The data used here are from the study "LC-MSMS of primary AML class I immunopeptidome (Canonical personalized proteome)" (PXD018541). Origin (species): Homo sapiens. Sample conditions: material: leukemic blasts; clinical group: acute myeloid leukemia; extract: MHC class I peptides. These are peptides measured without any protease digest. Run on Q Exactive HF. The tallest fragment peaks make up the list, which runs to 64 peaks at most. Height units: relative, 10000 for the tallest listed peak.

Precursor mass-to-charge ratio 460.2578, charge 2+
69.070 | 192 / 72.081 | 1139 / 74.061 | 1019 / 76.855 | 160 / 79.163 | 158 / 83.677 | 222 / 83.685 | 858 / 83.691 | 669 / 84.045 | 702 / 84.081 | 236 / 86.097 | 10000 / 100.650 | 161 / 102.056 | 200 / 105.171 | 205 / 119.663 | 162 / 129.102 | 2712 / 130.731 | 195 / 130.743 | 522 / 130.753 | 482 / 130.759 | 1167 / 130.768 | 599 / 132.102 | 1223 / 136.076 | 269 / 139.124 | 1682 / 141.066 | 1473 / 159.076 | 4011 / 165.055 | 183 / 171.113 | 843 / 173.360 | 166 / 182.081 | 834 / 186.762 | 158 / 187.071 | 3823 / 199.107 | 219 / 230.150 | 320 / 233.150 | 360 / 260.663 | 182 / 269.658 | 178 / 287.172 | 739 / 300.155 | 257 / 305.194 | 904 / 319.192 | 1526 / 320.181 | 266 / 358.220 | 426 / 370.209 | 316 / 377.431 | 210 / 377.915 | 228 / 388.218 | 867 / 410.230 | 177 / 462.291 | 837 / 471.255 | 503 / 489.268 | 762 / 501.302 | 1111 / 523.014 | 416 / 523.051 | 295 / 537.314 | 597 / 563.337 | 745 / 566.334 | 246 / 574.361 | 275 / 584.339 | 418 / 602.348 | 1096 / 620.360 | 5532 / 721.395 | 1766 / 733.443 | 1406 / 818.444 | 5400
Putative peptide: GEIGTKTTL
Probability correct: 99%
Lower-ranked matches: nothing close
Chemical formula: C39H70N10O15
Precursor mass error: -1.3 ppm
Matched intensity: 53%
Cleavages seen: 6 of 8
Protein match: RuvB-like 1 (RUVBL1, Q9Y265)
Residues: 395-403
Taxon: Homo sapiens
Assignments:
69.070 | 192 = unassigned / 72.081 | 1139 = unassigned / 74.061 | 1019 = immonium T / 76.855 | 160 = unassigned / 79.163 | 158 = unassigned / 83.677 | 222 = unassigned / 83.685 | 858 = unassigned / 83.691 | 669 = unassigned / 84.045 | 702 = immonium E-H2O / 84.081 | 236 = immonium K-NH3 / 86.097 | 10000 = immonium L/I / 100.650 | 161 = unassigned / 102.056 | 200 = immonium E / 105.171 | 205 = unassigned / 119.663 | 162 = unassigned / 129.102 | 2712 = unassigned / 130.731 | 195 = unassigned / 130.743 | 522 = unassigned / 130.753 | 482 = unassigned / 130.759 | 1167 = unassigned / 130.768 | 599 = unassigned / 132.102 | 1223 = y1 / 136.076 | 269 = unassigned / 139.124 | 1682 = unassigned / 141.066 | 1473 = unassigned / 159.076 | 4011 = a2 / 165.055 | 183 = unassigned / 171.113 | 843 = IG internal / 173.360 | 166 = unassigned / 182.081 | 834 = unassigned / 186.762 | 158 = unassigned / 187.071 | 3823 = b2 / 199.107 | 219 = unassigned / 230.150 | 320 = TK internal / 233.150 | 360 = y2 / 260.663 | 182 = unassigned / 269.658 | 178 = unassigned / 287.172 | 739 = GTK internal / 300.155 | 257 = b3 / 305.194 | 904 = unassigned / 319.192 | 1526 = unassigned / 320.181 | 266 = unassigned / 358.220 | 426 = y7-H2O²⁺ / 370.209 | 316 = unassigned / 377.431 | 210 = unassigned / 377.915 | 228 = unassigned / 388.218 | 867 = GTKT internal / 410.230 | 177 = unassigned / 462.291 | 837 = y4 / 471.255 | 503 = unassigned / 489.268 | 762 = unassigned / 501.302 | 1111 = unassigned / 523.014 | 416 = unassigned / 523.051 | 295 = unassigned / 537.314 | 597 = unassigned / 563.337 | 745 = y5 / 566.334 | 246 = unassigned / 574.361 | 275 = unassigned / 584.339 | 418 = unassigned / 602.348 | 1096 = y6-H2O / 620.360 | 5532 = y6 / 721.395 | 1766 = unassigned / 733.443 | 1406 = y7 / 818.444 | 5400 = unassigned